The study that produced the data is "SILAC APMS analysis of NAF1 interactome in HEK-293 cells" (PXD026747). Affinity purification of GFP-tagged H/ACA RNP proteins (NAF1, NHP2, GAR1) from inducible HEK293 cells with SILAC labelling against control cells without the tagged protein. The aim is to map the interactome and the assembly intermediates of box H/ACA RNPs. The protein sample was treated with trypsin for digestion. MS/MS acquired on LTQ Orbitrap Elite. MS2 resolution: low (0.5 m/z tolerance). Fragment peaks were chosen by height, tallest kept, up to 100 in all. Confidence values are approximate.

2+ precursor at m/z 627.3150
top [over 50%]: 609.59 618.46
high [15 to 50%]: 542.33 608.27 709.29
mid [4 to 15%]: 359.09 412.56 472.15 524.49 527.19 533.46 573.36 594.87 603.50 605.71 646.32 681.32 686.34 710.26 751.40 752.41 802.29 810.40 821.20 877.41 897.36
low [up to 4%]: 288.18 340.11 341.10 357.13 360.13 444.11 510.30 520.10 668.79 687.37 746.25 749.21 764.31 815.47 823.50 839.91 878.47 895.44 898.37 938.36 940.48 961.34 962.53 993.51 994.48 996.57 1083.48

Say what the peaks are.
608.27: y5; 709.29: y6; 810.40: y7; 897.36: y8; 542.33: y9++; 357.13: b3; 444.11: b4; 646.32: b6; 340.11: b3-NH3; 527.19: b5-H2O; 618.46: parent-H2O++; 710.26: y6 isotope; 898.37: y8 isotope

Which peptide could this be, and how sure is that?
GIWSTTPSNER(+6) 0.99

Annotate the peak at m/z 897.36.
m/z 897.36 is identified as y8, representing the last 8 residues (STTPSNER), charge 1+.

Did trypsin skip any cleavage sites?
There are none.